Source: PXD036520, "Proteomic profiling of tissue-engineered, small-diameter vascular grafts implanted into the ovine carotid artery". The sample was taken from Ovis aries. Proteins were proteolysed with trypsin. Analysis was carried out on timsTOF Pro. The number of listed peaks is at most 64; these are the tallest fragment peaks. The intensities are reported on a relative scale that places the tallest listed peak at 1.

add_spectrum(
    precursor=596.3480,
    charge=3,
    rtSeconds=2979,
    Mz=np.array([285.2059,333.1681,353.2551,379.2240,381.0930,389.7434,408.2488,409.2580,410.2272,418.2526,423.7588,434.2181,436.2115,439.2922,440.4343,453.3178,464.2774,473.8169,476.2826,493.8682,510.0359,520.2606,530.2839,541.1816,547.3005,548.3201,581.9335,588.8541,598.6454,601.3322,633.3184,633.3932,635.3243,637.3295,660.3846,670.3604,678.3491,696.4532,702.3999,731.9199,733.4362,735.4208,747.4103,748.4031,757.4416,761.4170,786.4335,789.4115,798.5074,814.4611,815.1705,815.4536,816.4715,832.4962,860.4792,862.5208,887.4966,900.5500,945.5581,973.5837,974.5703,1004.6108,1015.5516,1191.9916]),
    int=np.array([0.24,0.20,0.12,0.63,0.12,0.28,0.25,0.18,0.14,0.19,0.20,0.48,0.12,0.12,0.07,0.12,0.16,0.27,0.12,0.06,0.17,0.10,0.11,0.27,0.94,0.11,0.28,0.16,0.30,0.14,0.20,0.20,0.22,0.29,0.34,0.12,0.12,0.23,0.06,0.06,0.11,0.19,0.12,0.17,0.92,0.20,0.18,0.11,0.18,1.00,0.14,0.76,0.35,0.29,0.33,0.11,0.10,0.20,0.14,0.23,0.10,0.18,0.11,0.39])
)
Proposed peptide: VKDLFSGLIGPLIVC(cam)R
Confidence in the match: 0.90
Other contenders: none found
Modifications: carbamidomethylation on C15
Elemental formula: C82H139N21O21S
Precursor error: +2.6 ppm
Matched intensity: 37%
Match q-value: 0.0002
Observed mass: 1786.022 Da
Order not shown by the fragments: V1-G7, V14-R16
Identified fragments:
y3 +VC(cam)R 434.22
y4 +I 547.30
y5 +L 660.38
y6 +P 757.44
y6(2+) 379.22
y7 +G 814.46
y8(2+) +I 464.28
b7 747.41
b8 +L 860.48
b9 +I 973.58
y4-NH3 530.28
a8 832.50